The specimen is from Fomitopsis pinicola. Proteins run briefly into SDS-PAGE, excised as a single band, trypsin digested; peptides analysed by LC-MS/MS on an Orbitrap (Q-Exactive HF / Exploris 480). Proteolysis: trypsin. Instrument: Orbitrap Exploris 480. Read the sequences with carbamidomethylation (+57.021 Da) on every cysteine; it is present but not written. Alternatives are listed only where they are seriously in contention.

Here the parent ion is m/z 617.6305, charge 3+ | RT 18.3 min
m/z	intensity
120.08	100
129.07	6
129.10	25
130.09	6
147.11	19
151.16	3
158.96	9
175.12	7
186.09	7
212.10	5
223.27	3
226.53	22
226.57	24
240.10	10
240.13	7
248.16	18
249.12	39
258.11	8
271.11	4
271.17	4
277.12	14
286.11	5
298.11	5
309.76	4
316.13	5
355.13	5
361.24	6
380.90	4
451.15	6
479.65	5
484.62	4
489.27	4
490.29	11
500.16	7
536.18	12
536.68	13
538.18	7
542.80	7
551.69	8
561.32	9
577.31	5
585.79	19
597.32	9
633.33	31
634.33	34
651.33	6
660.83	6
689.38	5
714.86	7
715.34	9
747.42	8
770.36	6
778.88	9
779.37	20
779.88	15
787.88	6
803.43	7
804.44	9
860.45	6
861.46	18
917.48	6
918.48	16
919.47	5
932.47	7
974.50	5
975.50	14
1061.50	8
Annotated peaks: 120.08 = imm F | 129.10 = y1-H2O | 130.09 = y1-NH3 | 147.11 = y1 | 248.16 = y2 | 249.12 = a2 | 277.12 = b2 | 361.24 = y3 | 490.29 = y4 | 561.32 = y5 | 689.38 = y6 | 714.86 = y12-H2O^2+ | 715.34 = y12-NH3^2+ | 778.88 = y13-H2O^2+ | 779.37 = y13-NH3^2+ | 787.88 = y13^2+ | 932.47 = y8
Proposed peptide: FEQQEKENEQAELTK [0.99]
Mods: none; Formula: C78H123N21O31; Error: +0.2 ppm; Share of listed intensity explained: 41%; Backbone bonds with an ion: 8 of 14; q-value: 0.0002; Stretches of unproven order: F1-E2, Q3-E7, N8-E9